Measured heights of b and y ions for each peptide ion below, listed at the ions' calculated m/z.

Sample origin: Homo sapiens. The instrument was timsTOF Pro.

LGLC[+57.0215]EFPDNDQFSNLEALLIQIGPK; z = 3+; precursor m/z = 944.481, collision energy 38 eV
244.166 83 y2
597.876 90 y11++
655.414 27 y6
720.339 43 b6
768.498 61 y7
771.948 57 y14++
881.582 32 y8
952.619 20 y9
1046.461 19 b9
1056.552 96 y19++
1081.662 100 y10
1194.746 20 y11
1289.547 43 b11
1308.789 39 y12

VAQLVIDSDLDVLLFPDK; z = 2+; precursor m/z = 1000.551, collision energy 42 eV
299.171 60 b3
359.193 94 y3
412.255 81 b4
506.261 87 y4
511.324 86 b5
619.345 43 y5
624.408 70 b6
732.429 34 y6
826.467 100 b8
941.494 56 b9
946.524 82 y8
1169.605 9 b11
1261.667 79 y11
1268.673 49 b12
1376.694 37 y12
1489.778 42 y13

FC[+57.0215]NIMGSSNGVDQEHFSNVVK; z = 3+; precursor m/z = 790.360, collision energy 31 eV
308.106 30 b2
422.149 85 b3
535.233 33 b4
546.325 40 y5
666.274 54 b5
780.376 58 y14++
810.327 30 b7
823.892 70 y15++
852.403 66 y16++
897.359 38 b8
917.923 100 y17++
974.465 36 y18++
1011.402 15 b9
1031.487 40 y19++
1111.983 22 b20++
1202.580 17 y10

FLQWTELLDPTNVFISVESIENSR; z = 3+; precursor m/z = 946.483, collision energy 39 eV
389.218 54 b3
467.235 76 y8++
505.237 39 y4
567.293 100 y10++
575.298 68 b4
618.321 45 y5
676.345 74 b5
705.353 52 y6
834.395 46 y7
1020.496 27 y9
1031.556 33 b8

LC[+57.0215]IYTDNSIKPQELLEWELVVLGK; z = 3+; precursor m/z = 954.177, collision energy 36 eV
274.122 63 b2
387.206 100 b3
416.287 54 y4
515.355 48 y5
550.269 49 b4
628.439 51 y6
653.329 79 b11++
714.411 47 y12++
757.482 18 y7
766.344 41 b6
826.967 62 y14++
838.422 45 b14++
891.014 30 y15++
894.964 22 b15++
943.561 39 y8
947.556 32 y16++
959.485 49 b16++
1072.604 24 y9
1105.607 42 y19++
1117.046 52 b18++
1156.131 25 y20++
1329.198 31 b22++

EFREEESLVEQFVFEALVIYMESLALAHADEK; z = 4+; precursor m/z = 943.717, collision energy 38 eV
276.155 23 y2
277.118 17 b2
391.182 21 y3
427.722 19 y8++
433.219 23 b3
454.193 30 b7++
462.219 32 y4
510.735 40 b8++
527.780 33 y10++
560.269 47 b9++
562.262 12 b4
592.301 15 y11++
599.278 77 y5
624.791 80 b10++
657.822 27 y12++
670.315 38 y6
688.820 100 b11++
691.305 19 b5
739.353 26 y13++
762.354 81 b12++
783.400 35 y7
795.895 70 y14++
811.888 47 b13++
820.347 34 b6
845.429 75 y15++
854.437 30 y8
885.423 26 b14++
901.971 40 y16++
907.379 84 b7
937.490 31 y17++
949.944 33 b15++
967.521 18 y9
985.463 2 b16++
1002.011 54 y18++
1020.463 100 b8
1042.005 35 b17++
1054.553 2 y10
1075.546 52 y19++
1091.539 24 b18++
1119.532 46 b9
1125.080 14 y20++
1183.595 20 y11
1198.614 19 y21++
1248.574 55 b10
1262.643 18 y22++
1314.636 27 y12
1327.165 16 y23++
1376.633 26 b11
1477.699 21 y13
1523.701 17 b12
1622.770 12 b13

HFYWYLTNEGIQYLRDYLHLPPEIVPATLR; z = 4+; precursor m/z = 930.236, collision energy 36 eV
546.824 100 y10++
557.341 43 y5
634.277 31 b4
656.409 43 y6
769.493 23 y7
995.588 26 y9
1050.502 79 b16++
1092.641 35 y10
1188.576 37 b18++
1313.647 41 b20++

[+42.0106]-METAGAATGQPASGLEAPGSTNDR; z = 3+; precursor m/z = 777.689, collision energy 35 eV
253.122 83 y4++
409.194 83 y8++
505.237 100 y4
603.244 29 b6
775.329 72 b8
778.869 78 y16++
829.392 94 y17++
900.430 59 y19++
946.422 65 y9

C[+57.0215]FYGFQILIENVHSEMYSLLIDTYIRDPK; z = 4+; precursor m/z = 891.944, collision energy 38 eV
244.166 73 y2
308.106 36 b2
446.748 100 y7++
471.170 54 b3
528.191 36 b4
803.318 37 b6
892.489 30 y7
916.402 30 b7
1007.516 91 y8
1041.022 52 y17++
1120.600 39 y9

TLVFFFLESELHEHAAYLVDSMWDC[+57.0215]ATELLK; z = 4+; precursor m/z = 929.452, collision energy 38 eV
314.207 89 b3
417.723 57 y7++
461.276 40 b4
502.324 57 y4
568.276 78 y9++
603.371 84 y5
608.344 54 b5
633.797 100 y10++
674.408 35 y6
834.439 28 y7
936.470 47 b16++
949.466 46 y8
1018.002 32 b17++
1074.544 91 b18++
1124.078 62 b19++
1135.545 31 y9
1266.586 38 y10

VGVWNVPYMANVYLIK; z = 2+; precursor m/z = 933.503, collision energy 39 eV
373.281 21 y3
442.245 49 b4
536.344 50 y4
556.288 100 b5
635.413 26 y5
655.356 49 b6
749.456 51 y6
752.409 61 b7
820.493 49 y7
951.533 53 y8
1046.513 21 b9
1117.550 35 b10
1211.649 61 y10
1231.593 4 b11
1310.718 40 y11
1424.761 17 y12

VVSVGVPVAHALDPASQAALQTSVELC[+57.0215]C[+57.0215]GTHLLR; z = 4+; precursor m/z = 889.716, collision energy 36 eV
286.176 54 b3
288.203 69 y2
385.245 86 b4
401.287 61 y3
442.266 31 b5
508.798 52 b11++
538.346 57 y4
541.334 71 b6
565.340 39 b12++
639.394 48 y5
679.339 46 y11++
706.898 80 b15++
722.855 41 y12++
773.379 34 y13++
837.409 100 y14++
849.962 54 b18++
885.481 61 b19++
893.951 72 y15++
929.469 50 y16++
964.988 50 y17++
1016.476 24 y8
1129.561 41 y9
1156.578 84 y21++
1244.700 7 b13
1306.152 48 y24++

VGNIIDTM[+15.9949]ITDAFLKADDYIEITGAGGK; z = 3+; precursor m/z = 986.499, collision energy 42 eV
612.335 48 b6
713.383 53 b7
884.959 95 y17++
917.966 84 b17++
975.480 74 b18++
1123.057 100 y21++
1123.563 88 y11
1231.094 66 y23++

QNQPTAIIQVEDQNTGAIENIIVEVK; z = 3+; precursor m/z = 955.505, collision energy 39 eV
371.167 39 b3
640.305 34 b6
643.372 100 y12++
814.503 20 y7
935.991 35 y17++
943.546 21 y8
994.532 11 b9